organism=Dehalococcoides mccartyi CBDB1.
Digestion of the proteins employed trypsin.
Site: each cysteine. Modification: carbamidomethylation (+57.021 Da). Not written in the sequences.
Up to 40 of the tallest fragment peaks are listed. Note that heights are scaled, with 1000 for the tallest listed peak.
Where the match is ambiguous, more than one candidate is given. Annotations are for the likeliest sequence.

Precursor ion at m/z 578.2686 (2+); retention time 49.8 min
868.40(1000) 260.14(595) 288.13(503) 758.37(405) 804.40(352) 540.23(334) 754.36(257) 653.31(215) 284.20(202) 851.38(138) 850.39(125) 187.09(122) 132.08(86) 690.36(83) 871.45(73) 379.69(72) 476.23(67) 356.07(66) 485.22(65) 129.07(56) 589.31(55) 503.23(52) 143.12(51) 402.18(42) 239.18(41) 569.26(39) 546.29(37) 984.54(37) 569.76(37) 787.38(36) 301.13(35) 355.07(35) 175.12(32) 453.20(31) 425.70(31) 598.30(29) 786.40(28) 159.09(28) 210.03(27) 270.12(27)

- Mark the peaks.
  - y1 +R, 175.12
- y3 +MM[Oxidation], 453.20
- y4 +S, 540.23
- y5 +I, 653.31
- y6 +T, 754.36
- y7 +N, 868.40
- b2 +TW, 288.13
- b3 +N, 402.18
- b4 +T, 503.23
- y4-CH4SO, 476.23
- y5-CH4SO, 589.31
- y6-CH4SO, 690.36
- y7-CH4SO, 804.40
- y7-H2O, 850.39
- y7-NH3, 851.38
- y7-H2O^2+, 425.70
- b2-H2O, 270.12
- b4-H2O, 485.22
- b5-H2O, 598.30
- a2, 260.14
- parent-H2O^2+, 569.26
- parent-NH3^2+, 569.76
- internal WN, 301.13
- Imm-W, 159.09

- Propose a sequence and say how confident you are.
  TWNTISMM[Oxidation]R
P(correct): 90%
Other candidates: TWNTISM[Oxidation]MR, probability 10%
Same sequence; the site is what is uncertain.

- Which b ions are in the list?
  b2, b3 and b4.